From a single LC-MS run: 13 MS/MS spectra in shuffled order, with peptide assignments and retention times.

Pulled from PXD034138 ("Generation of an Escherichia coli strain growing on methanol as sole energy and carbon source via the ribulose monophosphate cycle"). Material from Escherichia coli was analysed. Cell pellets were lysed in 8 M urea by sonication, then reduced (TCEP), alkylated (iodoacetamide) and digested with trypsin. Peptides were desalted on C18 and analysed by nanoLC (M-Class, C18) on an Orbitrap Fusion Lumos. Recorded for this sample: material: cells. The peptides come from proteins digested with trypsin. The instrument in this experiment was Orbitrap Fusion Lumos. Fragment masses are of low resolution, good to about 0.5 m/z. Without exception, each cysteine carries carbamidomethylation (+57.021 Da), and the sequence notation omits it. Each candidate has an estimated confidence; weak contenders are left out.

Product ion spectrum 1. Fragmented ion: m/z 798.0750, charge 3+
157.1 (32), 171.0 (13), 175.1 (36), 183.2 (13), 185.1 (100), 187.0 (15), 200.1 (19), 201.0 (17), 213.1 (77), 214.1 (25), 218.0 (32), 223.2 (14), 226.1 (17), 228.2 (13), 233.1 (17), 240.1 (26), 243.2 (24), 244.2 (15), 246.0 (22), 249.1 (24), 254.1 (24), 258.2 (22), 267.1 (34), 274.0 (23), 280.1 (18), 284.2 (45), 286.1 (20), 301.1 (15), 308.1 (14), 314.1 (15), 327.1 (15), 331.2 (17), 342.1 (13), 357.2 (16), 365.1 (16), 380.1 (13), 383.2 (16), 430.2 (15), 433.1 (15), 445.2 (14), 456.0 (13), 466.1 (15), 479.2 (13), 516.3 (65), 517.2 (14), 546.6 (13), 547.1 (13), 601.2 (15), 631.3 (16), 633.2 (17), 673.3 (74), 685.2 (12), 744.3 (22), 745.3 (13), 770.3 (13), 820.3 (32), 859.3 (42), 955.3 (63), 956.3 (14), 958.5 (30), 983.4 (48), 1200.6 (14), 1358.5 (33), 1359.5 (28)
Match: LVAIGCFCIGTNQVDLDAAAKR
Chance of being right: 0.99
Annotated peaks:
mz,ion
157.1,y1-H2O
175.1,y1
185.1,a2
213.1,b2
223.2,y4 2+
284.2,b3
286.1,y2-NH3
357.2,y3-NH3
430.2,y8 2+
445.2,y4
516.3,y5
517.2,y5 isotope
601.2,y11 2+
631.3,y6
744.3,y7
745.3,y7 isotope
859.3,y8
958.5,y9
1200.6,y11
RT (min): 124.9

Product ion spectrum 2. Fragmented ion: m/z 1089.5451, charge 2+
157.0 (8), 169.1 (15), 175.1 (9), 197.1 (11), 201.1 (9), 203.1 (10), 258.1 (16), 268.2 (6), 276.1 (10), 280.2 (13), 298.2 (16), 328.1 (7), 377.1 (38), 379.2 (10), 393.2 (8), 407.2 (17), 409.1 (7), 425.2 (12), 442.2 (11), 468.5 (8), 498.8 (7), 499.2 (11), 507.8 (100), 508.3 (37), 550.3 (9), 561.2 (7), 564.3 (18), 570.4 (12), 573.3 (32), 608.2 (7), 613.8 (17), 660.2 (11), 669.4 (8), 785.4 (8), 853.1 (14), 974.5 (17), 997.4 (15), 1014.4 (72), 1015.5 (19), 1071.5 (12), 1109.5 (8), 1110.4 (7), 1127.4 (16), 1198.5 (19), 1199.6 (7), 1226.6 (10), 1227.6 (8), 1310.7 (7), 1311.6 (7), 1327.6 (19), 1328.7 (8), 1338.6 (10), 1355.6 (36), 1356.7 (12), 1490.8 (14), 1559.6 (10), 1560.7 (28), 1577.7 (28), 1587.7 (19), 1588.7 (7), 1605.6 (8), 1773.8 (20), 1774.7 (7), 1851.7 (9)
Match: RIHYSQNDLVEYSPVTEK
Chance of being right: 0.99
Annotated peaks:
mz,ion
258.1,y2-H2O
276.1,y2
377.1,y3
379.2,a3
407.2,b3
564.3,b9 2+
570.4,b4
573.3,y5
613.8,b10 2+
660.2,y6
669.4,b11-H2O 2+
785.4,b6
997.4,b8-NH3
1014.4,b8
1015.5,b8 isotope
1109.5,b9-H2O
1110.4,b9-H2O isotope
1127.4,b9
1198.5,a10
1226.6,b10
1227.6,b10 isotope
1327.6,a11
1338.6,b11-NH3
1355.6,b11
1356.7,b11 isotope
1577.7,a13
1587.7,b13-H2O
1605.6,b13
1773.8,a15
RT (min): 74.5

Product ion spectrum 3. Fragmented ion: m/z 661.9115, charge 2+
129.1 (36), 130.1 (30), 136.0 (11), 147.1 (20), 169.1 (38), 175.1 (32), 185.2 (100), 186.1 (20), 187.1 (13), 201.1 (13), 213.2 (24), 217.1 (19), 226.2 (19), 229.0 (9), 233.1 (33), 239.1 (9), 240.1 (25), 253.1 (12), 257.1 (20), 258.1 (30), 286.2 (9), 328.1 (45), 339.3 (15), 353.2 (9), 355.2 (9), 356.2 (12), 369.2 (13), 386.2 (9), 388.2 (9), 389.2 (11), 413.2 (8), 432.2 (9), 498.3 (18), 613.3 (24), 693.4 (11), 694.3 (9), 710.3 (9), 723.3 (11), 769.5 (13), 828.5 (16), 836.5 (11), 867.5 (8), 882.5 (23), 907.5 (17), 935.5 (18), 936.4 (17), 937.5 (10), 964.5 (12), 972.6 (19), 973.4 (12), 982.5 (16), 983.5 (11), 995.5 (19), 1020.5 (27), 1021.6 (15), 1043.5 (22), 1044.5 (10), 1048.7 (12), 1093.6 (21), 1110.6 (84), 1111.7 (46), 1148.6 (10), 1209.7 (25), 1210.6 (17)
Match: IVDLLRPQLQK
Chance of being right: 0.99
Annotated peaks:
mz,ion
129.1,y1-H2O
147.1,y1
185.2,a2
213.2,b2
257.1,y2-H2O
328.1,b3
388.2,y3
413.2,a4
498.3,y4-H2O or y8 2+
613.3,y5
693.4,b6-NH3
710.3,b6
769.5,y6
882.5,y7
935.5,b8
995.5,y8
1048.7,b9
1093.6,y9-NH3
1110.6,y9
1111.7,y9 isotope
1209.7,y10
1210.6,y10 isotope
RT (min): 88.1

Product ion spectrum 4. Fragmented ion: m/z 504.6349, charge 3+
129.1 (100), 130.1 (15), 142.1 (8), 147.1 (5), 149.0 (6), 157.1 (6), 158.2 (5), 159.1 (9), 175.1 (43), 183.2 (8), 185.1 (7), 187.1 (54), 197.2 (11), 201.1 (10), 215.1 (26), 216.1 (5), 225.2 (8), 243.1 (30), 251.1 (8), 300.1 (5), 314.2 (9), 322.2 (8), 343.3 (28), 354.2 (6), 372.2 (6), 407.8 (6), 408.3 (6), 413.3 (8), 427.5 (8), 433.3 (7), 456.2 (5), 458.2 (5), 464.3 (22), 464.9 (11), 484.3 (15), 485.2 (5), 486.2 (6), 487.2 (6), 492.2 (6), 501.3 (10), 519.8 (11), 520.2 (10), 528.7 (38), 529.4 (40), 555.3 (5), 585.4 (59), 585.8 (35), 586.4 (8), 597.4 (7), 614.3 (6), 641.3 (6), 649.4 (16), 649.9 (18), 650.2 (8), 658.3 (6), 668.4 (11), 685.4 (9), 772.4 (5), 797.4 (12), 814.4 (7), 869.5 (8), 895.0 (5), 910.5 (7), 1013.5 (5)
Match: DVKIEIEAIAVRR
Chance of being right: 0.99
Annotated peaks:
mz,ion
157.1,y1-H2O
175.1,y1
187.1,a2
197.2,b2-H2O
215.1,b2
251.1,y4 2+
314.2,y2-NH3
343.3,y6 2+ or b3
407.8,y7 2+
413.3,y3-NH3
464.3,y8 2+
484.3,y4-NH3
485.2,y4-NH3 isotope
501.3,y4
519.8,y9-H2O 2+
528.7,y9 2+
585.8,y10 2+
597.4,y5-NH3
614.3,y5
649.9,y11 2+
668.4,y6-NH3
685.4,y6
814.4,y7
910.5,y8-NH3
RT (min): 95.5

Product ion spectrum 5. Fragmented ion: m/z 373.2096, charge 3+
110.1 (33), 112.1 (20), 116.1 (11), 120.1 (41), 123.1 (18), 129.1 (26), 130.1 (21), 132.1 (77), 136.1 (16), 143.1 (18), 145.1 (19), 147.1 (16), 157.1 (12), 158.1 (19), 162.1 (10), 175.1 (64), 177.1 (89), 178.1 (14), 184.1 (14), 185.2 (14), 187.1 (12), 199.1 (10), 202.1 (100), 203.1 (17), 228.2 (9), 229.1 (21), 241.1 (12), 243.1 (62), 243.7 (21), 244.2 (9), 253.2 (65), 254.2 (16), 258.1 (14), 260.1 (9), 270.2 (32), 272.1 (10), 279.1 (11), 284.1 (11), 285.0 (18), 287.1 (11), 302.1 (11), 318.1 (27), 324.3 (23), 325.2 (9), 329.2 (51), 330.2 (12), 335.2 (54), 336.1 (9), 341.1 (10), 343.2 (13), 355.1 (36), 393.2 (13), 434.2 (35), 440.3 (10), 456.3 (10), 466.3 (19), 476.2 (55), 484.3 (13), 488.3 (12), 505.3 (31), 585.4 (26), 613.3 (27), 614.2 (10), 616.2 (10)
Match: LRITEAVCR
Chance of being right: 0.99
Annotated peaks:
mz,ion
157.1,y1-H2O
158.1,y1-NH3
175.1,y1
243.1,b4 2+
253.2,y4 2+
270.2,b2
318.1,y2-NH3 or y5 2+
335.2,y2
434.2,y3
484.3,b4
505.3,y4
613.3,b5
614.2,b5 isotope
RT (min): 48.8

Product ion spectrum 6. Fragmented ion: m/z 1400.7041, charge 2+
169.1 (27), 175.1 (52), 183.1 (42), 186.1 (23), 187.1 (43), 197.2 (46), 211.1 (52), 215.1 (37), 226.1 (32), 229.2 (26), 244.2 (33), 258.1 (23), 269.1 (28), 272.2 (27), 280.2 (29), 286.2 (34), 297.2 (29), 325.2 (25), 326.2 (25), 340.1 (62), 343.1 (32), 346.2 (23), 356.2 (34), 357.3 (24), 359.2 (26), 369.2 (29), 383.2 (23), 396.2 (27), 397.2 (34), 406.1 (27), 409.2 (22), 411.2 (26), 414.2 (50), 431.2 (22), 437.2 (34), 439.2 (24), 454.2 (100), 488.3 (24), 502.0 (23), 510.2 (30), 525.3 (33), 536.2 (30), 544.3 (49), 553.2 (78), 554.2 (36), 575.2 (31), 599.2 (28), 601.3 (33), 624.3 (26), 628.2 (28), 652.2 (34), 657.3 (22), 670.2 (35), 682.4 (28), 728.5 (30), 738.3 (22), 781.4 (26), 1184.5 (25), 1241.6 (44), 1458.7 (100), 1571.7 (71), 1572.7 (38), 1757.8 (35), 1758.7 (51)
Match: VPLENVEYVADLGCGPGNSTALLQQR
Chance of being right: 0.99
Annotated peaks:
mz,ion
169.1,a2
175.1,y1
197.2,b2
411.2,a4
414.2,y3-NH3
431.2,y3
439.2,b4
525.3,a5
536.2,b5-NH3
544.3,y4
553.2,b5
554.2,b5 isotope
624.3,a6
652.2,b6
657.3,y5
728.5,y6
781.4,b7
1184.5,y11
1241.6,y12
1458.7,y14
1571.7,y15
1572.7,y15 isotope
1757.8,y17
RT (min): 126.0

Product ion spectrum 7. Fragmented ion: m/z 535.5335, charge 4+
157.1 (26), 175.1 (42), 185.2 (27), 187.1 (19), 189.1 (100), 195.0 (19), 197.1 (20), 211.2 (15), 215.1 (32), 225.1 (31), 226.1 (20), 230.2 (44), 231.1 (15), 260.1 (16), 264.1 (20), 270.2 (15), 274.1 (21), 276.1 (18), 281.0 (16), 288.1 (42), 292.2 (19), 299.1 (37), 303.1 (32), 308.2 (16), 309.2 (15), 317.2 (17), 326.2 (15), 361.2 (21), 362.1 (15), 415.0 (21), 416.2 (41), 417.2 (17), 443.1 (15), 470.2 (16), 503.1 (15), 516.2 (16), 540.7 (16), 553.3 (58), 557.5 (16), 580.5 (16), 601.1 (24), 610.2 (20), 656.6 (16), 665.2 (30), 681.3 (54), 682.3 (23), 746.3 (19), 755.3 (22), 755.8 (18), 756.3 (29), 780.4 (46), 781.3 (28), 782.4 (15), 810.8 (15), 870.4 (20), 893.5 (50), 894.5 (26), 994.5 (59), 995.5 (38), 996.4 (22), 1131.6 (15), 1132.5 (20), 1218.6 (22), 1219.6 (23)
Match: MGVITQYQSHTLVQHIQR
Chance of being right: 0.99
Annotated peaks:
mz,ion
157.1,y1-H2O
175.1,y1
189.1,b2
260.1,a3
270.2,b3-H2O
288.1,b3
303.1,y2
416.2,y3
553.3,y4
580.5,y14 3+
681.3,y5
682.3,y5 isotope
755.3,y12 2+
780.4,y6
781.3,y6 isotope
893.5,y7
894.5,y7 isotope
994.5,y8
995.5,y8 isotope
1131.6,y9
1218.6,y10
RT (min): 77.7

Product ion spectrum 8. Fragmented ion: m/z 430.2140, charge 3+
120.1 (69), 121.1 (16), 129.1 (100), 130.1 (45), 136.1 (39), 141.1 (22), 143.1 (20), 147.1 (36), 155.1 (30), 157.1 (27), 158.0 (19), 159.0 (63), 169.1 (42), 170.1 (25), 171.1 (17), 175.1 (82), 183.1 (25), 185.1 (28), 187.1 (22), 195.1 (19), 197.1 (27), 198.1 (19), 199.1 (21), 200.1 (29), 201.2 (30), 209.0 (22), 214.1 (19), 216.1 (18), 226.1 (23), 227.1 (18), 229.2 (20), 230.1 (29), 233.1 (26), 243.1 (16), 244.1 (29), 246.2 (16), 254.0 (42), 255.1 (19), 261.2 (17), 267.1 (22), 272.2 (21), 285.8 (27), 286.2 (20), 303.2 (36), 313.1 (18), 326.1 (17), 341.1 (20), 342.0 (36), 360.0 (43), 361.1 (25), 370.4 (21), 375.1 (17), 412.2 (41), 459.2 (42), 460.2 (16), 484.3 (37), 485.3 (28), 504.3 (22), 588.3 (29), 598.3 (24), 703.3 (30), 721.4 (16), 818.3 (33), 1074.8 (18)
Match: NGWLDDEGVKR
Chance of being right: 0.99
Annotated peaks:
mz,ion
157.1,y1-H2O
159.0,immonium W
175.1,y1
230.1,y4 2+
303.2,y2
342.0,b6-H2O 2+
459.2,y4
460.2,y4 isotope
588.3,y5
703.3,y6
818.3,y7
RT (min): 57.4

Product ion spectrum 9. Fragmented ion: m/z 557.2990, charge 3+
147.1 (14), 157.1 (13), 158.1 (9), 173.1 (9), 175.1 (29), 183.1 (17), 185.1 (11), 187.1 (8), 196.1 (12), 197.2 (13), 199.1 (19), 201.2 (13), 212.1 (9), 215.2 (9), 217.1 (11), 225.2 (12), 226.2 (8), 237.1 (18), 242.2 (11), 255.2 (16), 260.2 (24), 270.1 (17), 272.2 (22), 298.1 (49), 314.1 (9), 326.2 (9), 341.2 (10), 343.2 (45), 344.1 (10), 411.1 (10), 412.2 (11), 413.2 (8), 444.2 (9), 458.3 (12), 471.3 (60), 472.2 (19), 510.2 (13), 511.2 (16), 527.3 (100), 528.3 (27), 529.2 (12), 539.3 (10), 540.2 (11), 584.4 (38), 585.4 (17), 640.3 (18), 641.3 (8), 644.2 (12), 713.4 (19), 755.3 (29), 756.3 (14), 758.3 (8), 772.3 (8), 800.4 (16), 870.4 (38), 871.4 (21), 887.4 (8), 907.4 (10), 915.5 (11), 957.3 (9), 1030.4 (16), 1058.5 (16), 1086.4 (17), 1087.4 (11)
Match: RIAADIDDSELKAPR
Chance of being right: 0.99
Annotated peaks:
mz,ion
157.1,y1-H2O
175.1,y1
242.2,a2
270.1,b2
272.2,y2
326.2,y3-NH3
341.2,b3
343.2,y3
412.2,b4
458.3,y8 2+
471.3,y4
472.2,y4 isotope
510.2,b5-NH3
527.3,b5
528.3,b5 isotope
584.4,y5
585.4,y5 isotope
640.3,b6
641.3,b6 isotope
713.4,y6
755.3,b7
756.3,b7 isotope
800.4,y7
870.4,b8
871.4,b8 isotope
915.5,y8
957.3,b9
1030.4,y9
1086.4,b10
1087.4,b10 isotope
RT (min): 61.4

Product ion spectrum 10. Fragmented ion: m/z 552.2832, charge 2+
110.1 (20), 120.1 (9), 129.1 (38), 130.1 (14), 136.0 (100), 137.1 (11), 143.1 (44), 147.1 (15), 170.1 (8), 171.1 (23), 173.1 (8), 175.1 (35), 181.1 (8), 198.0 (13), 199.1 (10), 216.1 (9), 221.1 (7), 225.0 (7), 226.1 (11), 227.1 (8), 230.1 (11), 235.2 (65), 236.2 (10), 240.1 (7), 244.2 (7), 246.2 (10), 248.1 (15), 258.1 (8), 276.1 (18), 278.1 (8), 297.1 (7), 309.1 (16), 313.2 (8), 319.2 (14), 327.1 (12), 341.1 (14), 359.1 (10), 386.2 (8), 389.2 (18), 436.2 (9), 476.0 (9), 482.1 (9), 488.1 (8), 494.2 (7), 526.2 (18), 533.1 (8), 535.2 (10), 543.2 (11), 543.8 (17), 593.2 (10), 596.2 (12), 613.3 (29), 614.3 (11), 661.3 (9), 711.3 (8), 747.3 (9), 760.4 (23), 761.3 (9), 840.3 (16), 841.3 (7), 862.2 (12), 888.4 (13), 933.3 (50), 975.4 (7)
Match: QSQFSHITR
Chance of being right: 0.99
Annotated peaks:
mz,ion
110.1,immonium H
120.1,immonium F
175.1,y1
198.0,b2-H2O
216.1,b2
258.1,y2-H2O
276.1,y2
327.1,b3-NH3
389.2,y3
526.2,y4
543.2,precursor-H2O 2+
613.3,y5
614.3,y5 isotope
760.4,y6
761.3,y6 isotope
888.4,y7
975.4,y8
RT (min): 26.8

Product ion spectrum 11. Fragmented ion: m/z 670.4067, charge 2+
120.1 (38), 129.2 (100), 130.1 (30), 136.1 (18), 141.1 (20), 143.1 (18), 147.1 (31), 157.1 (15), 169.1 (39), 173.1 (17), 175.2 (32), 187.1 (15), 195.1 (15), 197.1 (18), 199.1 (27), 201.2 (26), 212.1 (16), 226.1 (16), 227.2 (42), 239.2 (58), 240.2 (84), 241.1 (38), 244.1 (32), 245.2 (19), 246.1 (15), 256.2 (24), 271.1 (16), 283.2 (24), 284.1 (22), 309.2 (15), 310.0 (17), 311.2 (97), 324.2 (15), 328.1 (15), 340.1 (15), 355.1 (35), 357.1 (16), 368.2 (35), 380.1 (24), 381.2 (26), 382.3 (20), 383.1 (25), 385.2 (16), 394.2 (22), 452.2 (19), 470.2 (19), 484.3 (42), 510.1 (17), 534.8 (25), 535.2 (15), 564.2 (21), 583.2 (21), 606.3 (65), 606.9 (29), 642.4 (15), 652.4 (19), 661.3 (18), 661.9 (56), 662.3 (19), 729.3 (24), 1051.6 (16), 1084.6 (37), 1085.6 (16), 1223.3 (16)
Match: VREILSLREPK
Chance of being right: 0.99
Annotated peaks:
mz,ion
129.2,y1-H2O
147.1,y1
226.1,y2-H2O
239.2,b2-NH3
244.1,y2
256.2,b2
357.1,a3
368.2,b3-NH3
385.2,b3
470.2,a4
484.3,b8 2+
642.4,y5
661.9,precursor-H2O 2+
729.3,y6
1084.6,y9
1085.6,y9 isotope
RT (min): 58.8

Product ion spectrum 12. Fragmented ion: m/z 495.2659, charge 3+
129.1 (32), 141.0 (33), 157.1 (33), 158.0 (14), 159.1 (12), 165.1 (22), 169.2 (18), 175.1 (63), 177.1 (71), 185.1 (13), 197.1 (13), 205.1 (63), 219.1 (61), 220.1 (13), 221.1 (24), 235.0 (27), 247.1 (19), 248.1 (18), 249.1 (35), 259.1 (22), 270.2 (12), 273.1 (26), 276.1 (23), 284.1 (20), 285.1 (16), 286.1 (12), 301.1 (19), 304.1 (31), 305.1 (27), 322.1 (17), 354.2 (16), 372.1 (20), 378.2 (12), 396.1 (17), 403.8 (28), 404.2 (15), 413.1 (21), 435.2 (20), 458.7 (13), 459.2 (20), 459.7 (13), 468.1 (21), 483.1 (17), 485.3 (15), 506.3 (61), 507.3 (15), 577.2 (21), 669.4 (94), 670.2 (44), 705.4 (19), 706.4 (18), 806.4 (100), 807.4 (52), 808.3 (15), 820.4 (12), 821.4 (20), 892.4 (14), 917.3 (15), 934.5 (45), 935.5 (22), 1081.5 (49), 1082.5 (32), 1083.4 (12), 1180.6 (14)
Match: VGFVFQHYALFR
Chance of being right: 0.99
Annotated peaks:
mz,ion
129.1,a2
157.1,b2
175.1,y1
276.1,a3
304.1,b3
322.1,y2
403.8,y6 2+
435.2,y3
506.3,y4
507.3,y4 isotope
669.4,y5
670.2,y5 isotope
806.4,y6
807.4,y6 isotope
934.5,y7
935.5,y7 isotope
1081.5,y8
1082.5,y8 isotope
1180.6,y9
RT (min): 126.0

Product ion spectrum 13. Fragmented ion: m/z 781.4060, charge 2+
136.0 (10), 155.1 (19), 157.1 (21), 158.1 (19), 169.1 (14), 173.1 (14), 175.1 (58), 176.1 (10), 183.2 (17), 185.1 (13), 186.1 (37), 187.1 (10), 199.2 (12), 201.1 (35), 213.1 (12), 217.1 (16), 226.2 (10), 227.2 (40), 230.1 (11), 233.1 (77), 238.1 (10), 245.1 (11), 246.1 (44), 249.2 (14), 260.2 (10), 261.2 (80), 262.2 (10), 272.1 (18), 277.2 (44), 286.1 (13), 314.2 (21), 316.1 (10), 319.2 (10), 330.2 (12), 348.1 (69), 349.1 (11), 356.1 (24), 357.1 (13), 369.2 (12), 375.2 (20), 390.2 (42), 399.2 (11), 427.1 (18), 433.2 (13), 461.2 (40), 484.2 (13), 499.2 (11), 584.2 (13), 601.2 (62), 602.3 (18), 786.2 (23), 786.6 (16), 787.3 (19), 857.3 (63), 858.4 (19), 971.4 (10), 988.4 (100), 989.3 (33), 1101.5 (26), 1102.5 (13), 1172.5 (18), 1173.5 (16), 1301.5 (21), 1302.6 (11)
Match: IFEAIMAGKPEEAR
Chance of being right: 0.99
Annotated peaks:
mz,ion
157.1,y1-H2O
175.1,y1
233.1,a2
246.1,y2
261.2,b2
375.2,y3
390.2,b3
433.2,a4
461.2,b4
584.2,y5-NH3
601.2,y5
602.3,y5 isotope
786.2,y7
857.3,y8
858.4,y8 isotope
988.4,y9
989.3,y9 isotope
1101.5,y10
1102.5,y10 isotope
1172.5,y11
1173.5,y11 isotope
1301.5,y12
1302.6,y12 isotope
RT (min): 82.1